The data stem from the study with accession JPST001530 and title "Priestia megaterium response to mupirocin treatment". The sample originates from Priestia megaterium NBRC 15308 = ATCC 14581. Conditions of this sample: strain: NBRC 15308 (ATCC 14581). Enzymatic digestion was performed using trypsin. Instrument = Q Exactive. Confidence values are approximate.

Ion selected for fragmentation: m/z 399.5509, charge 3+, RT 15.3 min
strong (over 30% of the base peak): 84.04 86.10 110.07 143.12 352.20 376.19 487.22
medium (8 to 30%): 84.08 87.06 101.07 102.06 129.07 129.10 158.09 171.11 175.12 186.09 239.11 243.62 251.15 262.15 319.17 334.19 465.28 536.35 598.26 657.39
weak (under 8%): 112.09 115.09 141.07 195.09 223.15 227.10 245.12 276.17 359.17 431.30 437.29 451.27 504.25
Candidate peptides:
1) LTHLVEQGGSR: 99%
Modifications: none
Calculated mass: 1195.6309 Da
Mass error: -0.1 ppm
Share of listed intensity explained: 75%
Cleavages seen: 7 of 10
Source protein: Ribonucleoside-diphosphate reductase (BG04_1398, A0A0B6AVP0)
Protein positions: 252-262
Protein's organism: Priestia megaterium
Neutral mass: 1195.631 Da
Residues whose order the peaks leave open: L1-H3, V5-E6
Ions assigned: y1 at 175.12 | y2 at 262.15 | y3 at 319.17 | y4 at 376.19 | y5 at 504.25 | b3 at 352.20 | b4 at 465.28 | y1-NH3 at 158.09 | y2-NH3 at 245.12 | y4-NH3 at 359.17 | y5-NH3 at 487.22 | y5-H2O^2 at 243.62 | b3-H2O at 334.19 | a4 at 437.29 | int. QG at 186.09 | int. HL-CO at 223.15 | int. TH at 239.11 | int. HL at 251.15 | int. THLV at 451.27 | E-H2O immonium at 84.04 | L/I immonium at 86.10 | Q immonium at 101.07 | E immonium at 102.06 | H immonium at 110.07 | R-NH3 immonium at 112.09